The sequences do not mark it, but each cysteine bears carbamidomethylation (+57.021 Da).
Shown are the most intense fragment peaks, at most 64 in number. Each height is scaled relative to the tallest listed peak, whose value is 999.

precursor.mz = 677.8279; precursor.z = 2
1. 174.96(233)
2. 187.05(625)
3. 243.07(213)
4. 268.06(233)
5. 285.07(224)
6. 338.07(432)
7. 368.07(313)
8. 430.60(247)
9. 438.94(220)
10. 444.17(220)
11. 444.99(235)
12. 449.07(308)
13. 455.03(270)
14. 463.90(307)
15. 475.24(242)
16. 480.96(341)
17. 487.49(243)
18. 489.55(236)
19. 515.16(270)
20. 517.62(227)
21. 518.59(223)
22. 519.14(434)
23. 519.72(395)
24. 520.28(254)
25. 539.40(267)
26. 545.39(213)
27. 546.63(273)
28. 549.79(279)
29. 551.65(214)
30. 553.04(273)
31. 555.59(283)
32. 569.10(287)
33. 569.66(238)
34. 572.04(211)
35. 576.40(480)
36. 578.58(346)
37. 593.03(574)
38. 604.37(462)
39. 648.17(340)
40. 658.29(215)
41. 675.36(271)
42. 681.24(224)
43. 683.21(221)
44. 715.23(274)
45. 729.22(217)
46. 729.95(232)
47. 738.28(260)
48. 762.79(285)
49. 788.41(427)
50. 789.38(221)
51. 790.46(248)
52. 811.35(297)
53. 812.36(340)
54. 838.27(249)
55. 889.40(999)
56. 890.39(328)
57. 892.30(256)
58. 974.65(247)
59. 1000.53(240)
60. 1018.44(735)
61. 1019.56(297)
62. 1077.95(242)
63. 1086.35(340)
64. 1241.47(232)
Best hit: LTDDVYESGLSR
P(correct): 90%
Other candidates: none found
Monoisotopic mass: 1353.6412 Da | Backbone bonds with an ion: 6 of 11 | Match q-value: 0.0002 | Source protein: TonB family protein (Tery_1560, Q115I4) | Location: 220-231 | Species: Trichodesmium erythraeum
Fragment matches: y1 174.96, a2 187.05, b4 444.99, y5 519.14, y6 648.17, y7 811.35, y8-H2O 892.30, y11 1241.47

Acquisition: The sample is from Trichodesmium erythraeum IMS101. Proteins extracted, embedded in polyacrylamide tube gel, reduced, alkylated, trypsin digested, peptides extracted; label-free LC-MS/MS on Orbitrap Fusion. The sample: strain: IMS101. Digestion was done with trypsin. MS instrument: Orbitrap Fusion. Fragment tolerance: 0.5 m/z.